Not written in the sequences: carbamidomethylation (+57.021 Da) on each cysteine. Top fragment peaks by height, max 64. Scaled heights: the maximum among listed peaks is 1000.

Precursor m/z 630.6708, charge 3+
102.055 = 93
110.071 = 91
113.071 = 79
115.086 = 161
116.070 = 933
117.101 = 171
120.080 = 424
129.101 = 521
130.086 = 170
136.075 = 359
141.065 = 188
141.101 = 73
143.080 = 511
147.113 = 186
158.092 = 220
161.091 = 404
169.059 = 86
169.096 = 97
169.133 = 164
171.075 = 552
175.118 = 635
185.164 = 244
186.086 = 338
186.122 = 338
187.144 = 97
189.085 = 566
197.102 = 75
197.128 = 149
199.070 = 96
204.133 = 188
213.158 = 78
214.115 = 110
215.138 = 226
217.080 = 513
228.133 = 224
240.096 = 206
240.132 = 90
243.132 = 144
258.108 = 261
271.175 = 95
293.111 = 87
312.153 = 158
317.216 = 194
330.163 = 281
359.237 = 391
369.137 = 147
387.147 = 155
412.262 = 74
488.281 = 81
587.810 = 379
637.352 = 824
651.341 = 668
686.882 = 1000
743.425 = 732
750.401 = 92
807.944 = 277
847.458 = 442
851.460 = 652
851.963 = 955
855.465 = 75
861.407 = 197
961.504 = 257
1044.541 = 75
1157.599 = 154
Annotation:
* 686.882 = y12++
* 851.963 = y15++ iso1
* 637.352 = y11++
* 743.425 = y13++
* 651.341 = y5+
* 851.460 = y15++
* 175.118 = y1+
* 189.085 = b2+
* 171.075 = b2-H2O+
* 217.080 = internal-SE
* 847.458 = y7+
* 161.091 = a2+
* 359.237 = y3+
* 587.810 = y10++
* 136.075 = immonium Y
* 330.163 = internal-SEL
* 807.944 = y14++
* 258.108 = b3-H2O+
* 961.504 = y8+
* 185.164 = internal-LV-CO
* 215.138 = internal-EL-CO
* 158.092 = y1-NH3+
* 169.133 = internal-PV-CO
* 312.153 = internal-SEL-H2O
* 387.147 = b4-H2O+
* 1157.599 = y10-NH3+
* 197.128 = internal-PV
* 243.132 = internal-EL
* 199.070 = internal-SE-H2O
* 271.175 = y2-NH3+
* 102.055 = immonium E
* 750.401 = y6+
* 293.111 = internal-YE
* 488.281 = y4+
* 213.158 = internal-LV
* 412.262 = internal-VVGR
Putative peptide: STSELVVGRNPVYEALR - high, 99%
Modifications: none | Chemical formula: C82H136N24O27 | Precursor error: -5.3 ppm | Matched intensity: 67% | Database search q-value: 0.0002 | Protein match: tRNA/rRNA methyltransferase (SCO4236, Q9L0Q5) | Protein's organism: Streptomyces coelicolor | Measured neutral mass: 1888.991 Da | Residues the ladder does not order: S1-T2, G8-R9, A15-L16

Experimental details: Sample species: Streptomyces coelicolor A3(2). Recorded for this sample: strain: A3(2); material: 70S ribosome fraction; genotype: wild type; treatment: untreated. Digestion: trypsin. Fragment spectra were generated by HCD and measured on Q Exactive.